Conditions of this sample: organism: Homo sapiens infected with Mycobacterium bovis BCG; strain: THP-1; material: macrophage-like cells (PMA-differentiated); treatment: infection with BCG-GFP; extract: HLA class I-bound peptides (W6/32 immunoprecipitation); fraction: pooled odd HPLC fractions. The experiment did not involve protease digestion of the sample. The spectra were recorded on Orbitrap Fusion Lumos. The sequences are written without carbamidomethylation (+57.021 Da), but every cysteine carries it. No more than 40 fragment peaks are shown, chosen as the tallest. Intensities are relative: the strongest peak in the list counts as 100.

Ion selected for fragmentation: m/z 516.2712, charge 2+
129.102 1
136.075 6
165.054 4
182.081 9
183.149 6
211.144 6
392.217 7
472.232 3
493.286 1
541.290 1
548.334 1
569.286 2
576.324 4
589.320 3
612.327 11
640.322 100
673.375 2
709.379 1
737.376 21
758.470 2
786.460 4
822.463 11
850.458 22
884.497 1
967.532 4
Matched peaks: y1 +Y 182.081; y3 +PL 392.217; y8 884.497; b4 472.232; b5 +P 569.286; b6 +A 640.322; b7 +P 737.376; b8 +L 850.458; b6-CH4SO 576.324; b7-CH4SO 673.375; b8-CH4SO 786.460; a5 541.290; a6 612.327; a7 709.379; a8 822.463; int PL-CO 183.149; int PL 211.144; int PRAPA 493.286; immonium Y 136.075
Call: M[Oxidation]PRAPAPLY - confident
Modifications: oxidation on M1; Formula: C47H74N12O12S; Error: +0.8 ppm; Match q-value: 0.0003; Order taken from the database: P2-A4